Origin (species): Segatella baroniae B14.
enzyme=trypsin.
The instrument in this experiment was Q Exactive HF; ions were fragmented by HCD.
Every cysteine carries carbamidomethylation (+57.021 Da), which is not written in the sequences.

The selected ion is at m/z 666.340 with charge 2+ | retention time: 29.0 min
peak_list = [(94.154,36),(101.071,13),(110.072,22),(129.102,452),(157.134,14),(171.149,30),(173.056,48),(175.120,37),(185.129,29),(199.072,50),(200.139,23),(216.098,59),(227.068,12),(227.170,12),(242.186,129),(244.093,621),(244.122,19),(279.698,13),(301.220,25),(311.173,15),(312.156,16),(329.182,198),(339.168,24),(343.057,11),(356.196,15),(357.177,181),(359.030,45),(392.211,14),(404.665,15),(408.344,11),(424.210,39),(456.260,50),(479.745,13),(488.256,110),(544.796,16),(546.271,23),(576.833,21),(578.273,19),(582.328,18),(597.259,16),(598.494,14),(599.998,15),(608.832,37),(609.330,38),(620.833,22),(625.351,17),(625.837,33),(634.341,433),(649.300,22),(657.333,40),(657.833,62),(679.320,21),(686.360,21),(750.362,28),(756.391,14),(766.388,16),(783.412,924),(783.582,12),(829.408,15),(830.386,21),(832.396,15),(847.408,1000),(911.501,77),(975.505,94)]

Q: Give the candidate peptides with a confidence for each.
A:
  N(deam)GALKPATGQAM(ox)R, very high

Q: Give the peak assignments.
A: 175.12: y1 | 578.27: y5 | 679.32: y6 | 750.36: y7 | 847.41: y8 | 424.21: y8^2+ | 975.51: y9 | 488.26: y9^2+ | 544.80: y10^2+ | 608.83: y12^2+ | 173.06: b2 | 244.09: b3 | 357.18: b4 | 582.33: b6 | 686.36: y7-CH4SO | 783.41: y8-CH4SO | 829.41: y8-H2O | 830.39: y8-NH3 | 392.21: y8-CH4SO^2+ | 911.50: y9-CH4SO | 456.26: y9-CH4SO^2+ | 479.75: y9-NH3^2+ | 576.83: y12-CH4SO^2+ | 227.07: b3-NH3 | 339.17: b4-H2O | 216.10: a3 | 329.18: a4 | 634.34: p-CH4SO^2+ | 657.33: p-H2O^2+ | 657.83: p-NH3^2+ | 157.13: int(AL-CO) | 185.13: int(AL) | 242.19: int(LK) | 101.07: Imm-Q | 609.33: y12^2+ M+1

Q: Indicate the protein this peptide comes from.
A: Peptidyl-dipeptidase Dcp (dcp, D8DSV3), residues 637 to 649.

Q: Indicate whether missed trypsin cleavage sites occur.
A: Zero.

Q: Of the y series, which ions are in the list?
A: y1, y5, y6, y7, y8, y9, y10 and y12.